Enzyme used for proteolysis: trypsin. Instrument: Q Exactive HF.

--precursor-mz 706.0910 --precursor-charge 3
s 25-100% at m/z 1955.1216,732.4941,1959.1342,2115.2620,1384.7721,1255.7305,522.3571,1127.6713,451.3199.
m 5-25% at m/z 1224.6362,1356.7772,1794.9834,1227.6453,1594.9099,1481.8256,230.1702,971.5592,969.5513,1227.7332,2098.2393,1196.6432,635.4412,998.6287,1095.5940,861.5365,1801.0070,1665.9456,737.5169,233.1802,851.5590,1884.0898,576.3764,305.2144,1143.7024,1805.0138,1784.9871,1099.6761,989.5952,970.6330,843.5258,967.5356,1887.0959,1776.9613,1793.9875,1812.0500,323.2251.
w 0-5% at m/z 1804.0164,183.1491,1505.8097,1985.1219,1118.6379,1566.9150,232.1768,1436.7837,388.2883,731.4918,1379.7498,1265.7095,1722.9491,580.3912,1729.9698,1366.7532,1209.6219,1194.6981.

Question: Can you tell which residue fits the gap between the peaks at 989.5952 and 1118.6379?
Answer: A gap of 129.0427 fits glutamate (E), residue mass 129.0426.

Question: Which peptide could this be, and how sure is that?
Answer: (tmtpro)-K(tmtpro)NFEQEPLAK(tmtpro) (99%)

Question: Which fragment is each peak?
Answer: 732.49 [y4], 1384.77 [b6], 1255.73 [b5], 522.36 [y2], 1127.67 [b4], 451.32 [y1], 1356.78 [a6], 1594.91 [b8], 1481.83 [b7], 1227.73 [a5], 635.44 [y3], 998.63 [b3], 861.54 [y5], 1665.95 [b9], 737.52 [b1], 851.56 [b2], 305.21 [intact tag], 1099.68 [a4], 989.60 [y6], 970.63 [a3], 843.53 [y5-H2O], 1118.64 [y7], 1566.92 [a8], 1379.75 [y9], 1265.71 [y8], 1366.75 [b6-H2O]

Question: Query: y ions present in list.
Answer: y1, y2, y3, y4, y5, y6, y7, y8 and y9.

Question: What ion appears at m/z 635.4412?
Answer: That's y3 at m/z 635.4412, in other words the last 3 residues (LAK), charge 1+.

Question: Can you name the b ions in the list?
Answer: b1, b2, b3, b4, b5, b6, b7, b8 and b9.